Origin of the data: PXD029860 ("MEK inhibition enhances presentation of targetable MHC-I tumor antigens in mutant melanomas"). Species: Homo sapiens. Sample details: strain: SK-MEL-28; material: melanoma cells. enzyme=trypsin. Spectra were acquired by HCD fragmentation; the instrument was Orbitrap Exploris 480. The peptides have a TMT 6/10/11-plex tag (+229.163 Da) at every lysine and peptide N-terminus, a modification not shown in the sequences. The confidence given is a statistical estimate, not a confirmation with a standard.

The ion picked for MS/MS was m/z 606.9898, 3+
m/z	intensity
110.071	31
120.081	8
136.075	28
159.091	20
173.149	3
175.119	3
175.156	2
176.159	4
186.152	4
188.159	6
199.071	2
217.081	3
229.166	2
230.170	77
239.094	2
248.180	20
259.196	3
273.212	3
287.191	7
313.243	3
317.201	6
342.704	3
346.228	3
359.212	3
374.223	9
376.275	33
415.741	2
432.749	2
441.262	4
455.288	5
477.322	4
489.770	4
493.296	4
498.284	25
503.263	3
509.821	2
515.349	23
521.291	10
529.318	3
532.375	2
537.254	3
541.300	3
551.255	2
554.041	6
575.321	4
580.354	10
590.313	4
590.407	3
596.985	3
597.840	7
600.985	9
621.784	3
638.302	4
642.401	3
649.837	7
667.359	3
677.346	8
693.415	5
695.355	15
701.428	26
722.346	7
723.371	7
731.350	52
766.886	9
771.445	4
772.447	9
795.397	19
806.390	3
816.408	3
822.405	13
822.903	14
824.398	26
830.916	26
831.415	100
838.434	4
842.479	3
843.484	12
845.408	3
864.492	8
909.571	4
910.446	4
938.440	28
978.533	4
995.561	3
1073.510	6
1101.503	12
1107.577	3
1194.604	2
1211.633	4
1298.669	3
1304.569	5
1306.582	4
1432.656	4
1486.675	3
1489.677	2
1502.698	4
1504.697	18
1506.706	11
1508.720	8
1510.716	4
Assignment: GSFSSENYWRK (firm, 99%)
PTMs: only the fixed ones; Monoisotopic mass: 1817.9466 Da; Matched intensity: 48%; Source protein: RNA demethylase ALKBH5 (ALKBH5, Q6P6C2); Residues: 360-370; Residues the ladder does not order: none
Fragment annotation: 376.275 (y1), 532.375 (y2), 441.262 (y4 2+), 995.561 (y5), 498.284 (y5 2+), 1211.633 (y7), 1298.669 (y8), 649.837 (y8 2+), 723.371 (y9 2+), 766.886 (y10 2+), 287.191 (b1), 374.223 (b2), 521.291 (b3), 695.355 (b5), 824.398 (b6), 938.440 (b7), 1101.503 (b8), 722.346 (b10 2+), 515.349 (y2-NH3), 701.428 (y3-NH3), 864.492 (y4-NH3), 432.749 (y4-NH3 2+), 978.533 (y5-NH3), 489.770 (y5-NH3 2+), 1107.577 (y6-NH3), 1194.604 (y7-NH3), 590.313 (b4-H2O), 677.346 (b5-H2O), 806.390 (b6-H2O), 259.196 (a1), 346.228 (a2), 493.296 (a3), 667.359 (a5), 910.446 (a7), 1073.510 (a8), 600.985 (p-H2O 3+), 120.081 (immonium F), 136.075 (immonium Y), 159.091 (immonium W), 230.170 (intact tag)